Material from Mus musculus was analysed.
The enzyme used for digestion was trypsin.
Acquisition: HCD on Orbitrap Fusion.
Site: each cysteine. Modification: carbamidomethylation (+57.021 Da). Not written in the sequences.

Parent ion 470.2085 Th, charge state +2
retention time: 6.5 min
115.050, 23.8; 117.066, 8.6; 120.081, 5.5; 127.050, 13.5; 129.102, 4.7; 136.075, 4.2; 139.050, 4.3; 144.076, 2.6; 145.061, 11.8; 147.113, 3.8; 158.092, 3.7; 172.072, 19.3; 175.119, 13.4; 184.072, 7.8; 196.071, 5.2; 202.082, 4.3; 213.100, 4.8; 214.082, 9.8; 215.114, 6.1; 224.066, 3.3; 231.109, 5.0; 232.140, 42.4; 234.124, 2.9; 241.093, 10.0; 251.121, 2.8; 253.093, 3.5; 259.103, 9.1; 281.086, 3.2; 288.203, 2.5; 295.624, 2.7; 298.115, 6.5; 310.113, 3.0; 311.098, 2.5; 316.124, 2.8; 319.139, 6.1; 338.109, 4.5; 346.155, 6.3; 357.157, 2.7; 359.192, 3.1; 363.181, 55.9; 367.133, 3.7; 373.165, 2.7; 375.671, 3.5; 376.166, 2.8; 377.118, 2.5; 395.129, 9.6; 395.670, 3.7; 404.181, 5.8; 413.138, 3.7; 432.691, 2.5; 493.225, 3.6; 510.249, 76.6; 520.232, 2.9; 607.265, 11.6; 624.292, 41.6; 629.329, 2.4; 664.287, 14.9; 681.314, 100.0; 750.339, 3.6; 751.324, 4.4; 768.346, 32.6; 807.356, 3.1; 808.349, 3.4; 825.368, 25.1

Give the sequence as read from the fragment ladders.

The precursor, m/z 470.2085 with charge state 2+, has neutral mass 938.402 Da.

Reading from the C-terminal end, the y series starts at water plus a proton (19.018):
y1 175.119: +156.101 = R
y2 232.140: +57.021 = G
y3 363.181: +131.041 = M
y4 510.249: +147.068 = F
y5 624.292: +114.043 = N
y6 681.314: +57.022 = G
y7 768.346: +87.032 = S
y8 825.368: +57.022 = G
From the last y ion to the intact peptide (MH+): 114.04 = perhaps N, or G + G

b ladder from the N-terminus, baseline proton = 1.007:
b 115.050: +114.043 = perhaps N, or G + G
b 172.072: +57.022 = G
b 259.103: +87.031 = S
b 316.124: +57.021 = G

So far the sequence reads [gap 114.043]GSGNFMGR, with masses in place of the unread parts.

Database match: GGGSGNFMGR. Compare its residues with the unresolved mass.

114.043 Da is GG, whose residues add up to 114.043.
Peptide mass: 938.403 Da (calculated).

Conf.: firm
Marked peaks: 681.314 y6, 510.249 y4, 363.181 y3, 232.140 y2, 624.292 y5, 768.346 y7, 825.368 y8, 115.050 b2, 172.072 b3, 664.287 y6-NH3, 127.050 GS-H2O internal, 175.119 y1, 145.061 GS internal, 607.265 y5-NH3, 241.093 b4-H2O, 259.103 b4, 117.066 GS-CO internal, 184.072 GGS-H2O internal, 298.115 b5-H2O, 346.155 y3-NH3, 319.139 GNF internal, 215.114 y2-NH3, 404.181 y8-H2O^2, 120.081 F immonium, 231.109 a4, 751.324 y7-NH3, 202.082 GGS internal, 413.138 b6-NH3, 158.092 y1-NH3, 750.339 y7-H2O, 493.225 y4-NH3, 375.671 y7-H2O^2, 807.356 y8-H2O, 376.166 y7-NH3^2, 316.124 b5, 144.076 a3, 432.691 y9-H2O^2